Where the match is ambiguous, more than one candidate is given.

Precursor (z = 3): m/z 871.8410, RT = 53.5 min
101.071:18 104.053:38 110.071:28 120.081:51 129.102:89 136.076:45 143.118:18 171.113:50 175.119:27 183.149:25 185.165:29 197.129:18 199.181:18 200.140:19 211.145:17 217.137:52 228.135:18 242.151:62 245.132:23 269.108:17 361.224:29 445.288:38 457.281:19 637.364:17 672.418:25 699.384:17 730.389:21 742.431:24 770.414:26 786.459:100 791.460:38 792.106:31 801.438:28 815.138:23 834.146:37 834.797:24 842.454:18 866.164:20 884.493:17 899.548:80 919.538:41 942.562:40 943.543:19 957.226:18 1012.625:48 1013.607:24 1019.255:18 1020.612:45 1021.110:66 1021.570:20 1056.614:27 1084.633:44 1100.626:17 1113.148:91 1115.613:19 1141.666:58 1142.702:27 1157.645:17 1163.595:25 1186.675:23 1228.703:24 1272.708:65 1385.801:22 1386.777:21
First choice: IGAFGGAGVGKTVLIMELINNIAKAR [0.99]
Molecular formula: C117H201N33O32S; Monoisotopic mass: 2612.4836 Da; From protein: ATP synthase subunit beta (atpD, B2UNX4); Residues: 153-178; Neutral mass: 2612.501 Da
Peak identities: 786.459 [y7], 1113.148 [y22 2+], 899.548 [y8], 1021.110 [y19 2+ iso1], 1272.708 [y11], 242.151 [b3], 1141.666 [y10], 217.137 [internal-IM-CO], 120.081 [immonium F], 171.113 [b2], 1012.625 [y9], 1020.612 [y19 2+], 1084.633 [y21 2+], 942.562 [y17 2+], 104.053 [immonium M], 791.460 [y23 3+], 445.288 [y4], 834.146 [y25 3+], 801.438 [b17 2+], 175.119 [y1], 672.418 [y6], 1228.703 [b14], 245.132 [internal-IM], 815.138 [y24 3+], 1186.675 [y23 2+], 1385.801 [y12], 730.389 [b9], 866.164 [precursor-NH3 3+], 1115.613 [b13], 200.140 [internal-AK], 143.118 [a2], 228.135 [internal-IN]

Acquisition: The sample under study is from Akkermansia muciniphila ATCC BAA-835. The sample: strain: MucT (ATCC BAA-835); material: cells; medium: basal medium; treatment: vehicle control; time: 12 h. Digestion enzyme: trypsin. Recorded with HCD fragmentation (instrument: Orbitrap Exploris 480).